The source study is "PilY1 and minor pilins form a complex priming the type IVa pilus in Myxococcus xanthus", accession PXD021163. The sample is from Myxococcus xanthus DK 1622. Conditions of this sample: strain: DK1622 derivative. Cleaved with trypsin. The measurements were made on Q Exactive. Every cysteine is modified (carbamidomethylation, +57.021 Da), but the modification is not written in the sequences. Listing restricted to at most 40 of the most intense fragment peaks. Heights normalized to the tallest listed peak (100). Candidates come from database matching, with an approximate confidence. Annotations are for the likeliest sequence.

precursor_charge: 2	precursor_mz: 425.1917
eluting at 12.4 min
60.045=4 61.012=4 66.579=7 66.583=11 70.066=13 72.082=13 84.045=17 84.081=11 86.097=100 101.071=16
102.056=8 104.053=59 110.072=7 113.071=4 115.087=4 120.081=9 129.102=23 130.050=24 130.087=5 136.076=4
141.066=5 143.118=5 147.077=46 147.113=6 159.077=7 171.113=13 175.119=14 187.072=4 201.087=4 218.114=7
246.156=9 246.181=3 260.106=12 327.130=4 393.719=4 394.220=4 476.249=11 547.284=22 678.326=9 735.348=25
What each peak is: 147.077 [y1 +Q] | 218.114 [y2 +A] | 187.072 [b2 +AD] | 130.050 [y1-NH3] | 201.087 [y2-NH3] | 159.077 [a2] | 60.045 [immonium S] | 72.082 [immonium V] | 84.045 [immonium Q-NH3] | 101.071 [immonium Q] | 104.053 [immonium M]
What it could be: {"ADMQVSAQ": 0.90}
PTMs: none
Calculated mass: 848.3698 Da
Cleavages seen: 3 of 7
Observed mass: 848.369 Da
Looks chimeric with: LGMATEAR, 2+, precursor 424.72. Ions: 171.113 [b2] | 175.119 [y1] | 246.156 [y2] | 476.249 [y4] | 547.284 [y5] | 678.326 [y6] | 735.348 [y7]